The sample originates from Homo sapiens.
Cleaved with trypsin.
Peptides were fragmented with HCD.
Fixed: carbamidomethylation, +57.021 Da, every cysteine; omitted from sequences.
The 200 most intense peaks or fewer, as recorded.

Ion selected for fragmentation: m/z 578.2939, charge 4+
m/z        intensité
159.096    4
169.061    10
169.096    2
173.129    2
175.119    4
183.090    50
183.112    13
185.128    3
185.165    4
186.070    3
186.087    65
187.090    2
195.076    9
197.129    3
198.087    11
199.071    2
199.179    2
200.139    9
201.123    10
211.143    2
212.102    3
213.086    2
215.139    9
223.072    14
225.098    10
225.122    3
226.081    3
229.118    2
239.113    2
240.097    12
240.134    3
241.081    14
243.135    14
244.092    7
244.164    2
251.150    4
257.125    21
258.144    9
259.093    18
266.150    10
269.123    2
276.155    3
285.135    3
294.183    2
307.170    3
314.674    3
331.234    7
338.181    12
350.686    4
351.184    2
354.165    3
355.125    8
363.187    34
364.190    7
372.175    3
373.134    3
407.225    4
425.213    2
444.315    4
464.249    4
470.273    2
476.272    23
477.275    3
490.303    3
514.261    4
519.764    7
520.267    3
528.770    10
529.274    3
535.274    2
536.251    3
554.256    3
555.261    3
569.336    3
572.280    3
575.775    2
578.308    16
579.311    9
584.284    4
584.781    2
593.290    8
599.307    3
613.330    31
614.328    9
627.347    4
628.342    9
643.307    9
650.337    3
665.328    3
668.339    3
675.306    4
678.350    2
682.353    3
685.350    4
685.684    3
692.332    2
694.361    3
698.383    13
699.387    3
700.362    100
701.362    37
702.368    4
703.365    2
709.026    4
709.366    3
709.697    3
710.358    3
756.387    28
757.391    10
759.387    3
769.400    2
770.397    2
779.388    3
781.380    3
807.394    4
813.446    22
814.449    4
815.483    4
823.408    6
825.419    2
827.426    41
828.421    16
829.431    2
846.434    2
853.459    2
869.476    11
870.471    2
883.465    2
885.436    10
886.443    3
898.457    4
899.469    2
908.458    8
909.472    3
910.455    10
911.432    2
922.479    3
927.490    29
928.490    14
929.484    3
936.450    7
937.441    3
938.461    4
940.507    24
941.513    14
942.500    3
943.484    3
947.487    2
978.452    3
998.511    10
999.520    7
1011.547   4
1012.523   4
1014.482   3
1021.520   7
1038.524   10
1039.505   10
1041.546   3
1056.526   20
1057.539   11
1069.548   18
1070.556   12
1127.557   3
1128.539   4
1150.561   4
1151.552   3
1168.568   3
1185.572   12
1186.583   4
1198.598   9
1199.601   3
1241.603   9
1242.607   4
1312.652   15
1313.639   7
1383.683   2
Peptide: NAALERVEELEENISHLSEK
Estimated confidence: 0.99
PTMs: none | Error: -1.5 ppm | Backbone bonds with an ion: 12 of 19 | Precursor neutral mass: 2309.146 Da
Interpreted peaks:
| m/z | ion |
|---|---|
| 169.061 | b2-NH3 |
| 173.129 | internal IS-CO |
| 183.112 | internal IS-H2O |
| 185.128 | internal AL |
| 186.087 | b2 |
| 187.090 | b2+i |
| 201.123 | internal IS |
| 215.139 | internal LE-CO |
| 225.098 | internal SH |
| 225.122 | internal LE-H2O |
| 226.081 | internal EN-H2O |
| 229.118 | internal VE |
| 239.113 | b3-H2O |
| 240.097 | b3-NH3 |
| 241.081 | internal EE-H2O |
| 243.135 | internal LE |
| 244.092 | internal EN |
| 251.150 | internal HL |
| 257.125 | b3 |
| 258.144 | y2-H2O |
| 259.093 | internal EE |
| 276.155 | y2 |
| 307.170 | y5^2 |
| 338.181 | internal ISH |
| 350.686 | y6^2 |
| 351.184 | y6^2+i |
| 354.165 | internal EEL-H2O |
| 355.125 | internal EEN-H2O |
| 363.187 | y3 |
| 364.190 | y3+i |
| 372.175 | internal EEL |
| 373.134 | internal EEN |
| 407.225 | y7^2 |
| 425.213 | internal SHLS |
| 464.249 | y8^2 |
| 470.273 | internal ALER |
| 476.272 | y4 |
| 477.275 | y4+i |
| 514.261 | internal ERVE |
| 519.764 | y9-H2O^2 |
| 520.267 | y9-H2O^2+i |
| 528.770 | y9^2 |
| 529.274 | y9^2+i |
| 584.284 | y10-H2O^2 |
| 584.781 | y10-H2O^2+i |
| 593.290 | y10^2 |
| 613.330 | y5 |
| 614.328 | y5+i |
| 682.353 | y6-H2O |
| 685.350 | y17^3 |
| 685.684 | y17^3+i |
| 700.362 | y6 |
| 701.362 | y6+i |
| 702.368 | y6+2i |
| 703.365 | y6+3i |
| 709.026 | y18^3 |
| 709.366 | y18^3+i |
| 709.697 | y18^3+2i |
| 813.446 | y7 |
| 814.449 | y7+i |
| 883.465 | b8 |
| 909.472 | y8-H2O |
| 910.455 | y8-NH3 |
| 927.490 | y8 |
| 928.490 | y8+i |
| 1038.524 | y9-H2O |
| 1039.505 | y9-NH3 |
| 1056.526 | y9 |
| 1185.572 | y10 |
| 1186.583 | y10+i |
| 1383.683 | b12 |